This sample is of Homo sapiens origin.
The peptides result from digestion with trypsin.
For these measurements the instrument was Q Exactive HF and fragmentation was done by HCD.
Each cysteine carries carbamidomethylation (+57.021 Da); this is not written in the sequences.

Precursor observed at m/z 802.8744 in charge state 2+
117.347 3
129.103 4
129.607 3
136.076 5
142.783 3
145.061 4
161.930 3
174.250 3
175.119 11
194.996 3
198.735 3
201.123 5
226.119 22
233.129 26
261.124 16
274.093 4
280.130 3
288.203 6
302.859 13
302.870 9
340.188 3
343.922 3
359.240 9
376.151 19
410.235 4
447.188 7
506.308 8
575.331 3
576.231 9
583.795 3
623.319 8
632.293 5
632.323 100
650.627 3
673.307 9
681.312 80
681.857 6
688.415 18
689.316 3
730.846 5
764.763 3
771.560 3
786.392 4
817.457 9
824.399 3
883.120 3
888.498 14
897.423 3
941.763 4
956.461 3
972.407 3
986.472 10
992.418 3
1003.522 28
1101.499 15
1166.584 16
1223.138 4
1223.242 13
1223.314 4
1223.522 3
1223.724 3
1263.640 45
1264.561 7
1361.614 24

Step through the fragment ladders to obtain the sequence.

Precursor (2+) at m/z 802.8744: neutral mass 1603.734 Da.

y series | from C-terminus | start H2O + H+ (19.018):
y1 175.119: +156.101 = R
y2 288.203: +113.084 = L/I
y3 359.240: +71.037 = A
y4 506.308: +147.068 = F
y5 673.307: +166.999 = S(+79.97)
y6 786.392: +113.085 = L/I
y8 986.472: +200.080 = possibly A + E (order not shown)
y9 1101.499: +115.027 = D
y10 1264.561: +163.062 = Y
y11 1361.614: +97.053 = P
The whole peptide (MH+) lies 243.13 above the last y ion, matching possibly D + K, or R + S (order not shown)

What the steps support is <243.13>PYD<200.080>LS[Phospho]FALR; they leave the rest open. L is written for L/I.

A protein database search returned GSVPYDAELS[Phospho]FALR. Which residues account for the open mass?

243.13: GSV, 243.122 by calculation
200.080: AE, 200.080 by calculation
Total: 1603.728 Da calculated, 1603.734 Da from the precursor.

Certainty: secure, 99%
Ion assignments:
175.119	y1+
288.203	y2+
359.240	y3+
506.308	y4+
673.307	y5+
786.392	y6+
986.472	y8+
1101.499	y9+
1264.561	y10+
1361.614	y11+
681.312	y11++
730.846	y12++
145.061	b2+
575.331	y5-H3PO4+
688.415	y6-H3PO4+
817.457	y7-H3PO4+
897.423	y7-H2O+
888.498	y8-H3PO4+
1003.522	y9-H3PO4+
1166.584	y10-H3PO4+
583.795	y10-H3PO4++
1263.640	y11-H3PO4+
632.323	y11-H3PO4++
681.857	y12-H3PO4++
226.119	b3-H2O+
233.129	internal PY-CO
261.124	internal PY
376.151	internal PYD
447.188	internal PYDA
576.231	internal PYDAE
689.316	internal PYDAEL
136.076	imm Y